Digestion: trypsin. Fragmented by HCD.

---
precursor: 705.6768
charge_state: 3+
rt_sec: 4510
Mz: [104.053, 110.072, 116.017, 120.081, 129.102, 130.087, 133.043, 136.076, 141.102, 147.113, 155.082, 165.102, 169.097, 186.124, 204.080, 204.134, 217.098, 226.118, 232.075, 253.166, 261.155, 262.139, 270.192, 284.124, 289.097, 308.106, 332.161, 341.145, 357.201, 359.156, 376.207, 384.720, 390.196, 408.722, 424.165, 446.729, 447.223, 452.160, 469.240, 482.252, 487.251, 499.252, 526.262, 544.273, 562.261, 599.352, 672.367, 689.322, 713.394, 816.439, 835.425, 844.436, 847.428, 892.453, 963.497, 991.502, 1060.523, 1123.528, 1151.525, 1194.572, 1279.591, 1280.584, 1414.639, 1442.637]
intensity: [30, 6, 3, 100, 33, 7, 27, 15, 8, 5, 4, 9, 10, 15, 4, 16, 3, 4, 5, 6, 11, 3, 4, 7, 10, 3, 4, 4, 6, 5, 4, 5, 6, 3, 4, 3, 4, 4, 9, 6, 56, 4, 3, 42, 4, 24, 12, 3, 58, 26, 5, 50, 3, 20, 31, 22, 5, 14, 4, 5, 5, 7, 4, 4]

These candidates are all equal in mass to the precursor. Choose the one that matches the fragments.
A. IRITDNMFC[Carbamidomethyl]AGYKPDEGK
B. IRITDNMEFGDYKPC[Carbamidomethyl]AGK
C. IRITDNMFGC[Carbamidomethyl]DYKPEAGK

It is A, IRITDNMFC[Carbamidomethyl]AGYKPDEGK.

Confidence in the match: 0.90
Labelled peaks:
104.053: immonium M
120.081: immonium F
129.102: y1-H2O
130.087: y1-NH3
133.043: immonium C(cam)
136.076: immonium Y
147.113: y1
186.124: y2-H2O
204.080: internal C[Carbamidomethyl]A-CO
204.134: y2
232.075: internal C[Carbamidomethyl]A
253.166: b2-NH3
270.192: b2
289.097: internal C[Carbamidomethyl]AG
308.106: internal FC[Carbamidomethyl]
357.201: b6^2
447.223: y8^2
452.160: internal C[Carbamidomethyl]AGY
487.251: b8-H2O^2
599.352: b5
713.394: b6
816.439: a7
844.436: b7
991.502: b8
1151.525: b9
1279.591: b11
1280.584: b11 13C